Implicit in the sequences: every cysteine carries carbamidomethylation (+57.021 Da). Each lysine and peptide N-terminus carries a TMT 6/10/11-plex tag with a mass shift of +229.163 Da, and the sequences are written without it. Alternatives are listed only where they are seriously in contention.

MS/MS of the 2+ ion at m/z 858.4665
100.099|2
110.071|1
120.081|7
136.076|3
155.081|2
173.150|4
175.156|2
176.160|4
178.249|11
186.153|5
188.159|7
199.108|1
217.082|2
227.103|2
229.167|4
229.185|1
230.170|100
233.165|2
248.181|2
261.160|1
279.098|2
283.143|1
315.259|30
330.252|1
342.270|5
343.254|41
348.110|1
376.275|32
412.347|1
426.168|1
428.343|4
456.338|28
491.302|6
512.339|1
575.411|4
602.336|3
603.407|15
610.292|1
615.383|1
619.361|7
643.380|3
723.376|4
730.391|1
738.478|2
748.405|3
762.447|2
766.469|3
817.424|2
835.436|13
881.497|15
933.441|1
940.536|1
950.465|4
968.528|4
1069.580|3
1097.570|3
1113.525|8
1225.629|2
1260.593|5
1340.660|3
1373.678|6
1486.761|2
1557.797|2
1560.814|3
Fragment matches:
| m/z | ion |
|---|---|
| 120.081 | imm(F) |
| 136.076 | imm(Y) |
| 217.082 | internal SE |
| 230.170 | tag ion |
| 233.165 | internal LF-28 |
| 261.160 | internal LF |
| 279.098 | internal YD |
| 315.259 | a1 |
| 343.254 | b1 |
| 376.275 | y1 |
| 426.168 | internal FYD |
| 428.343 | a2 |
| 456.338 | b2 |
| 491.302 | y2 |
| 575.411 | a3 |
| 602.336 | y3-17 |
| 603.407 | b3 |
| 619.361 | y3 |
| 730.391 | y4-18 |
| 738.478 | a4 |
| 748.405 | y4 |
| 766.469 | b4 |
| 817.424 | y5-18 |
| 835.436 | y5 |
| 881.497 | b5 |
| 933.441 | y6-17 |
| 940.536 | a6 |
| 950.465 | y6 |
| 968.528 | b6 |
| 1069.580 | a7 |
| 1097.570 | b7 |
| 1113.525 | y7 |
| 1225.629 | b8 |
| 1260.593 | y8 |
| 1340.660 | b9 |
| 1373.678 | y9 |
Rank 1: ILFYDSEQDK (0.99)
Chemical formula: C73[13C]8H124N14[15N]2O24
Error: +0.1 ppm
Bonds covered: 9 of 9
Protein: Rho-associated protein kinase 2 (ROCK2, O75116)
Position in protein: 1182-1191
Observed mass: 1714.918 Da

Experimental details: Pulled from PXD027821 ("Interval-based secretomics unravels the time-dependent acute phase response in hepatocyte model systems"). Origin (species): Homo sapiens. Conditions of this sample: material: secretome (cell culture supernatant). Enzyme used for proteolysis: trypsin. Run on Q Exactive.